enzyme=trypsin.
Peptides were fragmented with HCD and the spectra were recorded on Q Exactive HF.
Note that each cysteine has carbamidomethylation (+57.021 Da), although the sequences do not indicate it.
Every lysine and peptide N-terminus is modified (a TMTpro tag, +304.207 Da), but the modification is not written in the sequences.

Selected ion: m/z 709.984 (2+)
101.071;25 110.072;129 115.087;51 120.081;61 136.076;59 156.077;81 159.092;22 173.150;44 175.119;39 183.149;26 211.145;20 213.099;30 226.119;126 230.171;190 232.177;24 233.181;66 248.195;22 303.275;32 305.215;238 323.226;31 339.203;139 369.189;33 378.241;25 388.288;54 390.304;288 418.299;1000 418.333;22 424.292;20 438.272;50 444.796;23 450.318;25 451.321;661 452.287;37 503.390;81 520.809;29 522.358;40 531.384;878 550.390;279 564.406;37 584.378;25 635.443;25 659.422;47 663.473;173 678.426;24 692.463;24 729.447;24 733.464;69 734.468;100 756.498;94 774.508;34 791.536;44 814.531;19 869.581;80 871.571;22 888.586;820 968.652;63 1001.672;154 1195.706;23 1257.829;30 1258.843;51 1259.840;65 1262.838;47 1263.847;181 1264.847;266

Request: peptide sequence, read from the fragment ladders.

Taking the precursor at m/z 709.984 with its charge of 2+, we get a neutral mass of 1417.953 Da.

y series, read from the C-terminus, beginning at water plus a proton (19.018):
y1 451.321: +432.303 = K(+304.21)
y2 550.390: +99.069 = V
y3 663.473: +113.083 = L/I
y4 791.536: +128.063 = Q
y5 888.586: +97.050 = P
y6 1001.672: +113.086 = L/I
Mass difference, last y ion to MH+: 417.29 = L/I with the terminal +304.21

Reading from the N-terminal end, the b series starts at a proton (1.007):
b1 418.299: +417.292 = L/I with the terminal +304.21
b2 531.384: +113.085 = L/I
b4 756.498: +225.114 = a gap (could be P + Q, in either order)
b5 869.581: +113.083 = L/I
b6 968.652: +99.071 = V
Final b -> MH+ less water: 432.30 = K(+304.21)

So the match is IIPQIVK, and its mass works out to 1417.952 Da. Caveat: nothing in these steps tells L from I.

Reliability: confident, 99%
Labelled peaks:
451.321: y1
550.390: y2
663.473: y3
791.536: y4
888.586: y5
444.796: y5^2+
1001.672: y6
418.299: b1
531.384: b2
756.498: b4
869.581: b5
968.652: b6
774.508: y4-17
390.304: a1
503.390: a2
183.149: int. IP-28
211.145: int. IP
226.119: int. PQ
339.203: int. IPQ
438.272: int. PQIV
452.287: int. IPQI
101.071: immonium Q
305.215: cleaved tag